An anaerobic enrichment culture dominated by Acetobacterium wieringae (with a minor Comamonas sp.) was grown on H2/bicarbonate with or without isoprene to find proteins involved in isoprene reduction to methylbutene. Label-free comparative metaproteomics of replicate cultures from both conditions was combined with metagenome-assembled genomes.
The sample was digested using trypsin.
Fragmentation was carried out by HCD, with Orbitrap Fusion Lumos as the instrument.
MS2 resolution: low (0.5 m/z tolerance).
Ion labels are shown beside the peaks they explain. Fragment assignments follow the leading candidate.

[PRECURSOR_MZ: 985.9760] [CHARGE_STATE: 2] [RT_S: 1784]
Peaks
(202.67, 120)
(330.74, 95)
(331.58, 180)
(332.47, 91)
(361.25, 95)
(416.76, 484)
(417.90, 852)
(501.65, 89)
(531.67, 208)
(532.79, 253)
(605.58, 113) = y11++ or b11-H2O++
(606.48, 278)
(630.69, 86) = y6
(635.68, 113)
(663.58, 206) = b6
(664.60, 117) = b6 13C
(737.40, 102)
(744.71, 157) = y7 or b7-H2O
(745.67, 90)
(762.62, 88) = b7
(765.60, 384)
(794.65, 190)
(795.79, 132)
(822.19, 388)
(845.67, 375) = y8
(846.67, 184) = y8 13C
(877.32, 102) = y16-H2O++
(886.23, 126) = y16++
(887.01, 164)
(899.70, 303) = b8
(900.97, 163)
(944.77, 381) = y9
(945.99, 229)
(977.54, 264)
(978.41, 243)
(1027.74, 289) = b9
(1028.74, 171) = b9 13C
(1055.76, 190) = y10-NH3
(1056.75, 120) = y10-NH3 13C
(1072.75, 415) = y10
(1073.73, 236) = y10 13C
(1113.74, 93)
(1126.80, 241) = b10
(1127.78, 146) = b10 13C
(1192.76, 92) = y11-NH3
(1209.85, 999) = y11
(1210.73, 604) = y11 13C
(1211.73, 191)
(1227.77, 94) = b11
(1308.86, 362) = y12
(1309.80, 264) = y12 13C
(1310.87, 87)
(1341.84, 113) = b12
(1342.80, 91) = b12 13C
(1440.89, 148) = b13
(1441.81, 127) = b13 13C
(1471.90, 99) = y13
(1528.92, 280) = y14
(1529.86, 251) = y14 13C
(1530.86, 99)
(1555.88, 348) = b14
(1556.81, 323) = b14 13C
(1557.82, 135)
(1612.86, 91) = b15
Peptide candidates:
- AEELGYVHQVTNVDGPDK (99%)
Modified residues: none
Formula: C85H131N23O31
Calculated mass: 1969.9381 Da
Explained intensity: 59%
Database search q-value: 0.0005